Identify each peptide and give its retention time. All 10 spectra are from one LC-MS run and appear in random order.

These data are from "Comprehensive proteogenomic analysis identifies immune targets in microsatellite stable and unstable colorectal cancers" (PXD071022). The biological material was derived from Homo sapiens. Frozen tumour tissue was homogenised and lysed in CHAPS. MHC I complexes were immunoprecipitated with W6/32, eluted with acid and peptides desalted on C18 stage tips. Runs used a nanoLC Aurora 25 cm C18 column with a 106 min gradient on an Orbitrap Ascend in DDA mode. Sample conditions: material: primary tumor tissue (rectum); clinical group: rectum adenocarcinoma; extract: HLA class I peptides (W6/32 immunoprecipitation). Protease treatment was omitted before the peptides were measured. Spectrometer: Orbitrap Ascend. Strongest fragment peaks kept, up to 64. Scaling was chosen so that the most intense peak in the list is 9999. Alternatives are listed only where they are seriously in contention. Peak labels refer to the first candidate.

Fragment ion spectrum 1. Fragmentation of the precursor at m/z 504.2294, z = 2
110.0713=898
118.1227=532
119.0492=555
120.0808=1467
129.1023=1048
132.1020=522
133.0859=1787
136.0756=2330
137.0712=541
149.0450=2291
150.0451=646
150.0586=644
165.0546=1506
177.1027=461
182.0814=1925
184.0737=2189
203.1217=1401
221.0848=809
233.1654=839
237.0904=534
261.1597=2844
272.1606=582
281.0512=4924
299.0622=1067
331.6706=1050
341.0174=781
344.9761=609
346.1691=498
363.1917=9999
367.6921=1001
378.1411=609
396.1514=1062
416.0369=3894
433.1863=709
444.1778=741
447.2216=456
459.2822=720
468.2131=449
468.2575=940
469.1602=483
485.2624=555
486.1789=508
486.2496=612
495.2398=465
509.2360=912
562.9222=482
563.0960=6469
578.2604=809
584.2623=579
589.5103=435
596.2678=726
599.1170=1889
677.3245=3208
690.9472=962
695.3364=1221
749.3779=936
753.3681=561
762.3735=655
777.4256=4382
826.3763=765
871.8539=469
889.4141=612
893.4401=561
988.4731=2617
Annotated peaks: 182.0814 = y1 +Y, 396.1514 = b3 +EEH, 509.2360 = b4 +L, 596.2678 = b5 +S, 695.3364 = b6 +V, 826.3763 = b7 +M, 378.1411 = b3-H2O, 578.2604 = b5-H2O, 677.3245 = b6-H2O, 110.0713 = Imm-H, 136.0756 = Imm-Y
Likeliest peptide: EEHLSVMY
Chance of being right: 0.99
RT: 64.6 min

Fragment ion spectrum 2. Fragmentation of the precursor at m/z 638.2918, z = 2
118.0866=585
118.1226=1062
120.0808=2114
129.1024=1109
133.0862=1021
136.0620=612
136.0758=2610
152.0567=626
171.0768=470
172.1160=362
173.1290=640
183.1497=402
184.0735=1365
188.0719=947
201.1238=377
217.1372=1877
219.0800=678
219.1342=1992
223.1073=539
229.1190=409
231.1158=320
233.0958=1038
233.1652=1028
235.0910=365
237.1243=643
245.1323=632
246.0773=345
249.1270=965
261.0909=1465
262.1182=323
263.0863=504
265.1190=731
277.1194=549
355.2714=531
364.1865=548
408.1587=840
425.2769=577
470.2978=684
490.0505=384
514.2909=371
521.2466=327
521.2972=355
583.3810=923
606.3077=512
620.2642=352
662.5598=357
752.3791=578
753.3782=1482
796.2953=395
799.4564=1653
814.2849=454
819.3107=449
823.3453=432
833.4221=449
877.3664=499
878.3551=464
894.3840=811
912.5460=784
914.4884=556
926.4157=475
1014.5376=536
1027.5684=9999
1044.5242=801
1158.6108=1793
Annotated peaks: 118.0866 = y1 +V, 219.1342 = y2 +T, 245.1323 = b2 +ML, 521.2466 = b4 +FE, 823.3453 = b7 +NMG, 894.3840 = b8 +A, 201.1238 = y2-H2O, 364.1865 = y3-H2O, 877.3664 = b8-NH3, 217.1372 = a2, 120.0808 = Imm-F, 136.0758 = Imm-Y
Likeliest peptide: MLFENMGAYTV
Chance of being right: 0.99
Probably mixed in: KLLDISELDMV, charge 2, m/z 638.35; its peaks: 249.1270 = y2, 355.2714 = b3, 470.2978 = b4, 583.3810 = b5, 799.4564 = b7, 912.5460 = b8, 1027.5684 = b9, 1158.6108 = b10
RT: 112.0 min

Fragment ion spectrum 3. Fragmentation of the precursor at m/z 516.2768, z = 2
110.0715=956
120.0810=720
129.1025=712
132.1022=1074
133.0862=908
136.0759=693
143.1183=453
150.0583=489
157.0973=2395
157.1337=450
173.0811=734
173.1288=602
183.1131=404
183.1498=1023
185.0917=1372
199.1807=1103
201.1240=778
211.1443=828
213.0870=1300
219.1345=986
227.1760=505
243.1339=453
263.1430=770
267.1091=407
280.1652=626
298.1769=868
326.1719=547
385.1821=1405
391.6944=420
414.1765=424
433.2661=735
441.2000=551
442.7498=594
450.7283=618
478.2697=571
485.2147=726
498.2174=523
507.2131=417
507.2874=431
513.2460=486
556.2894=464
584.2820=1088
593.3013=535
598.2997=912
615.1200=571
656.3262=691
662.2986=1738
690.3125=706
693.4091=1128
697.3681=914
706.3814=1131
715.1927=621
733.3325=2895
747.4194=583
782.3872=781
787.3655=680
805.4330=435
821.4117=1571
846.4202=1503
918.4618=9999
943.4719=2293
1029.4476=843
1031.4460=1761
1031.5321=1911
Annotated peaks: 132.1022 = y1 +L, 263.1430 = y2 +M, 478.2697 = y4 +SK, 593.3013 = y5 +D, 706.3814 = y6 +I, 821.4117 = y7 +D, 918.4618 = y8 +P, 211.1443 = b2 +LP, 326.1719 = b3 +D, 450.7283 = b8++, 183.1498 = a2, 298.1769 = a3, 441.2000 = internal-PDID, 656.3262 = internal-PDIDSK
Likeliest peptide: LPDIDSKML
Chance of being right: 0.99
RT: 81.5 min

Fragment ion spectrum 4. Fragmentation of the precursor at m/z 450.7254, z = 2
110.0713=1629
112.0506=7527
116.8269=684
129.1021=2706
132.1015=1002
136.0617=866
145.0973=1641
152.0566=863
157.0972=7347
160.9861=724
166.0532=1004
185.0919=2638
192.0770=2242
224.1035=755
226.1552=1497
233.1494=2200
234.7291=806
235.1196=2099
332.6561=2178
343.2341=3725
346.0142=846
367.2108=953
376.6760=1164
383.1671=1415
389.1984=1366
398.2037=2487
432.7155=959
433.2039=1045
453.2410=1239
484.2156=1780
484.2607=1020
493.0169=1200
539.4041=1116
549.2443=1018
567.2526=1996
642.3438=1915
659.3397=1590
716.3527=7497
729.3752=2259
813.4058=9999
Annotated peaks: 132.1015 = y1 +L, 233.1494 = y2 +T, 659.3397 = y6, 716.3527 = y7 +G, 813.4058 = y8 +P, 185.0919 = b2 +SP, 567.2526 = b6, 453.2410 = y4-H2O, 398.2037 = y8-H2O++, 224.1035 = b3-H2O, 549.2443 = b6-H2O, 157.0972 = a2, 383.1671 = internal-GSTH, 110.0713 = Imm-H
Likeliest peptide: SPGSTHTTL
Chance of being right: 0.99
RT: 24.2 min

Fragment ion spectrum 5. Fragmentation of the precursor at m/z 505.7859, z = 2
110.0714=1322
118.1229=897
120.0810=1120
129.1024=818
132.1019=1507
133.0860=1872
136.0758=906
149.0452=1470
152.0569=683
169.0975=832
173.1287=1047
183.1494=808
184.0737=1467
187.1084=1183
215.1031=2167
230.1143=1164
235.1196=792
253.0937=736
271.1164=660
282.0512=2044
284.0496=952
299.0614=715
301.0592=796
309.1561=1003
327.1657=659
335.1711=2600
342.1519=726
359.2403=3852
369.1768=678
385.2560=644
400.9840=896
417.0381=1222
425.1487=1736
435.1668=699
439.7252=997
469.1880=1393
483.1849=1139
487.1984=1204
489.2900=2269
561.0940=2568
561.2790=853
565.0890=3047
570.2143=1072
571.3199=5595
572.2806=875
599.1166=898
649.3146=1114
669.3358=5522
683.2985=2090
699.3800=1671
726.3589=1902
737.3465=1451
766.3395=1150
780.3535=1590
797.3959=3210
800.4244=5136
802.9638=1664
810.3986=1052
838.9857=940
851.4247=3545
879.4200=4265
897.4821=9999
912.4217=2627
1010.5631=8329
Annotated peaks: 132.1019 = y1 +L, 359.2403 = y3 +AR, 571.3199 = y5 +PD, 699.3800 = y6 +Q, 800.4244 = y7 +T, 897.4821 = y8 +P, 183.1494 = a2, 1010.5631 = prec, 309.1561 = internal-PTQ-H2O, 327.1657 = internal-PTQ
Likeliest peptide: IPTQPDARL
Chance of being right: 0.99
RT: 49.7 min

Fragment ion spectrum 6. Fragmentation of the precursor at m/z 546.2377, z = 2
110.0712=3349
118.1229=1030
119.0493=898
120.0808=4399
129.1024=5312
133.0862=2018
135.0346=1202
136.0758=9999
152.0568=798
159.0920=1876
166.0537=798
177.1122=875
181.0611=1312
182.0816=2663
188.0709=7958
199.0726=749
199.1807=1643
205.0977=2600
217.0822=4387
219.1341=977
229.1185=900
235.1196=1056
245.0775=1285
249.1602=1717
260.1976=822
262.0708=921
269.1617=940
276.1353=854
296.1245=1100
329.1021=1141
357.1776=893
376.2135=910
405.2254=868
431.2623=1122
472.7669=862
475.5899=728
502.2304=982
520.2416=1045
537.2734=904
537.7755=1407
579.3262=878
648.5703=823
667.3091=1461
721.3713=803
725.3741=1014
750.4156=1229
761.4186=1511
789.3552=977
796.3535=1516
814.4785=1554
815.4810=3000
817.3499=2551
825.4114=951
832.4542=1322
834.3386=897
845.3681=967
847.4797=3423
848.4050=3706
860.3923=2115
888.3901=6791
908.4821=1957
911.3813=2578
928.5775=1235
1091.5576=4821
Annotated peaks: 182.0816 = y1 +Y, 296.1245 = y2 +N, 245.0775 = b2 +DE, 520.2416 = b4 +KF, 667.3091 = b5 +F, 796.3535 = b6 +E, 502.2304 = b4-H2O, 217.0822 = a2, 120.0808 = Imm-F, 136.0758 = Imm-Y
Likeliest peptide: DEKFFENY
Chance of being right: 0.98
RT: 77.1 min

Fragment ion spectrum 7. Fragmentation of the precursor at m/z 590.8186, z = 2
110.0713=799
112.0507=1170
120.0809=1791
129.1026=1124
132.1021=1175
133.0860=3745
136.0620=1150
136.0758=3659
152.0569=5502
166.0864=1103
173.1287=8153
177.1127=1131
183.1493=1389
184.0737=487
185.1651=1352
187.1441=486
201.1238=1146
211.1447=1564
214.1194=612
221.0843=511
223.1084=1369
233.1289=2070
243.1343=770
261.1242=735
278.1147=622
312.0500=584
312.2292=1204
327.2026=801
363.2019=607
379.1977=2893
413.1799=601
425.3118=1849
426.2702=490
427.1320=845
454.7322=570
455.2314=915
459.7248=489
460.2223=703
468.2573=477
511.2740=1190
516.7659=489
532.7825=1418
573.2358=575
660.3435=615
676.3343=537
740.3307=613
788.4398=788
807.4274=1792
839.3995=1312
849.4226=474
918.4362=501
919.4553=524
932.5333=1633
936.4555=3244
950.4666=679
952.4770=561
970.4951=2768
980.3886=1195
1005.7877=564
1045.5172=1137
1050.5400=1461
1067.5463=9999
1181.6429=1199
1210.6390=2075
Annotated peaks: 132.1021 = y1 +L, 807.4274 = y7, 970.4951 = y8 +Y, 1067.5463 = y9 +P, 211.1447 = b2 +LP, 849.4226 = b7, 950.4666 = b8 +T, 952.4770 = y8-H2O, 183.1493 = a2, 136.0758 = Imm-Y
Likeliest peptide: LPYSEKMTVL
Chance of being right: 0.99
RT: 79.6 min

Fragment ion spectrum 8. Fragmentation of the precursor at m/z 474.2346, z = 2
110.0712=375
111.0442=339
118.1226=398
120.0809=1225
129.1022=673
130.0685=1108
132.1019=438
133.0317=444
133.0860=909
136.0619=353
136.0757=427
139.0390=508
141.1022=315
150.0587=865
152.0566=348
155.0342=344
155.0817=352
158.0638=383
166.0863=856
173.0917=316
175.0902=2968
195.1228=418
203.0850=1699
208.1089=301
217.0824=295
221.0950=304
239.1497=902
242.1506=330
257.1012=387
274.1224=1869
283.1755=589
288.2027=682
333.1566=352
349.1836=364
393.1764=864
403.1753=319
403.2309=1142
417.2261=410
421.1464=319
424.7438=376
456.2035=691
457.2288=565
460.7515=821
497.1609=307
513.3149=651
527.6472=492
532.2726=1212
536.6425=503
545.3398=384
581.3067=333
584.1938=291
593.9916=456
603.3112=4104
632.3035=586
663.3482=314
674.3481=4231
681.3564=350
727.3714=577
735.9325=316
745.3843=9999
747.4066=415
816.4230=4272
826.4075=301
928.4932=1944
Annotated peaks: 132.1019 = y1 +L, 288.2027 = y2 +R, 403.2309 = y3 +D, 532.2726 = y4 +E, 603.3112 = y5 +A, 674.3481 = y6 +A, 745.3843 = y7 +A, 816.4230 = y8 +A, 203.0850 = b2 +MA, 274.1224 = b3 +A, 727.3714 = y7-H2O, 175.0902 = a2
Likeliest peptide: MAAAAEDRL
Chance of being right: 0.99
RT: 40.1 min

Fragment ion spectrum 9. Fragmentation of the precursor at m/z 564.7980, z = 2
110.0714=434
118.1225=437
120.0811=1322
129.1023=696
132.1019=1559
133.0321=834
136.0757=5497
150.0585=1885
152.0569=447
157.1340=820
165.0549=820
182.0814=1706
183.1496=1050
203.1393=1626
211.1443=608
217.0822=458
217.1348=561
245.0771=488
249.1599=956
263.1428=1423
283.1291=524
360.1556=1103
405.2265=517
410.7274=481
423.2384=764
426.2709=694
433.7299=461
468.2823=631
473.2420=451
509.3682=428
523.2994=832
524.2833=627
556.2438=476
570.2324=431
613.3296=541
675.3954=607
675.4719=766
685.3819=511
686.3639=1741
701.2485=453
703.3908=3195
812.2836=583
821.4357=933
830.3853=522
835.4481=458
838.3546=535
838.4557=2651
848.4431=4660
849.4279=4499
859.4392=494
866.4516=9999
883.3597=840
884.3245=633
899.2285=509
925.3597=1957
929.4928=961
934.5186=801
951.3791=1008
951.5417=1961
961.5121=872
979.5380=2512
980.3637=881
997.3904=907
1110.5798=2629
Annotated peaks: 150.0585 = y1 +M, 263.1428 = y2 +I, 929.4928 = y7, 703.3908 = b6, 866.4516 = b7 +Y, 433.7299 = b7++, 979.5380 = b8 +I, 523.2994 = b5-NH3, 685.3819 = b6-H2O, 686.3639 = b6-NH3, 848.4431 = b7-H2O, 849.4279 = b7-NH3, 675.3954 = a6, 838.4557 = a7, 951.5417 = a8, 136.0757 = Imm-Y
Likeliest peptide: QAARIYYIM
Chance of being right: 0.95
RT: 81.5 min

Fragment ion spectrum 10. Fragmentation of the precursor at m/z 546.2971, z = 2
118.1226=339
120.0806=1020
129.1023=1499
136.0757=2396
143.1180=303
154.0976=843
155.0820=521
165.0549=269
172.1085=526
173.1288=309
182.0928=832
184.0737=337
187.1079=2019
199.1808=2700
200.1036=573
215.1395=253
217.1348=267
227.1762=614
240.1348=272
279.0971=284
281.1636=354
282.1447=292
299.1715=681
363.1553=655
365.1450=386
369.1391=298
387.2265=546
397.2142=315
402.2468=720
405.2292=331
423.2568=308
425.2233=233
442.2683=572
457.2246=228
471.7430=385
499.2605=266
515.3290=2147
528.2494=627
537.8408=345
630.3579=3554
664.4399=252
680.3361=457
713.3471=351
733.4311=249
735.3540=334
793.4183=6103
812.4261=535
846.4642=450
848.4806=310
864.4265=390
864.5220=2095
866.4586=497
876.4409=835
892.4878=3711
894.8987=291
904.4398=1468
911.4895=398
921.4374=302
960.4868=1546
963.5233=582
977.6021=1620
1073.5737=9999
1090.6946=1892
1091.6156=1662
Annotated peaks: 402.2468 = y3 +NRL, 515.3290 = y4 +I, 630.3579 = y5 +D, 793.4183 = y6 +Y, 397.2142 = y6++, 892.4878 = y7 +V, 963.5233 = y8 +A, 200.1036 = b2 +QA, 299.1715 = b3 +V, 960.4868 = b8, 182.0928 = b2-H2O, 281.1636 = b3-H2O, 282.1447 = b3-NH3, 471.7430 = b8-H2O++, 172.1085 = a2, 499.2605 = internal-DINR, 136.0757 = Imm-Y
Likeliest peptide: QAVYDINRL
Chance of being right: 0.99
Probably mixed in: LLAEKIYKI, charge 2, m/z 545.85; its peaks: 227.1762 = b2, 423.2568 = y3, 664.4399 = y5, 864.5220 = y7, 977.6021 = y8
RT: 70.8 min